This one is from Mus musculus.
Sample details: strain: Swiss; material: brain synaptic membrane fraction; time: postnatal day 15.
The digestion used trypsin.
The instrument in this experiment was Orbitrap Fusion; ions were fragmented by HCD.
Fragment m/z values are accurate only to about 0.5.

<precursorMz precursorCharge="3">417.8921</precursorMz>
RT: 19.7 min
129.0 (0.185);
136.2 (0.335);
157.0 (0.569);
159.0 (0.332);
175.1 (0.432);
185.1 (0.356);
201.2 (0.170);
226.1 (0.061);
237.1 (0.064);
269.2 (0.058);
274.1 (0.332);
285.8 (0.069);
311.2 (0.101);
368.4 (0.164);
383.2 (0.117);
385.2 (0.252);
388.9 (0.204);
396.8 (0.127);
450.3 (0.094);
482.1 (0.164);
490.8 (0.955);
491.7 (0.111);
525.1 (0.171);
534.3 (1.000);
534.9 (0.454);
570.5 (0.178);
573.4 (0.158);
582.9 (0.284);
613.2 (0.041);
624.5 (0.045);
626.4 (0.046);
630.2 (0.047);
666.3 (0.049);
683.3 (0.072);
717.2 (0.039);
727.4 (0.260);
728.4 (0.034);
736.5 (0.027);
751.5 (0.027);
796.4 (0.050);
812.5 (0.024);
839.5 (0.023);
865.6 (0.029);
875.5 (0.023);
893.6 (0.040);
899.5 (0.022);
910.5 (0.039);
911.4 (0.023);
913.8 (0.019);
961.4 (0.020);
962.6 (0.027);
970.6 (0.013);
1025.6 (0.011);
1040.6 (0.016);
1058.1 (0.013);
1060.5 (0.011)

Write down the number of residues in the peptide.
Peptide length = 11 residues.

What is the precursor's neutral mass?
In daltons, 1250.654, from (m/z − 1.00728) × 3.

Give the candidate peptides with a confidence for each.
1. SPSPRPNMPIR: 0.99

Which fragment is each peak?
a2+ at 157.0, y1+ at 175.1, b2+ at 185.1, y10-H2O+++ or y10-NH3+++ at 383.2, y3+ at 385.2, y10+++ at 388.9, y8++ at 490.8, b5+ or y9-H2O++ at 525.1, y9++ at 534.3, y10++ at 582.9, y5+ at 630.2, y6+ at 727.4, y6+ 13C at 728.4, b7+ at 736.5

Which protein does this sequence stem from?
3'-5' RNA helicase YTHDC2 (Ythdc2, B2RR83), residues 1294 to 1304.

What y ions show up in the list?
y1, y3, y5, y6, y8, y9 and y10.

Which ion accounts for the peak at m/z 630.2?
Identity of m/z 630.2: y5+ - the last 5 residues (NMPIR), charge 1+.

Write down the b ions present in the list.
b2 and b7.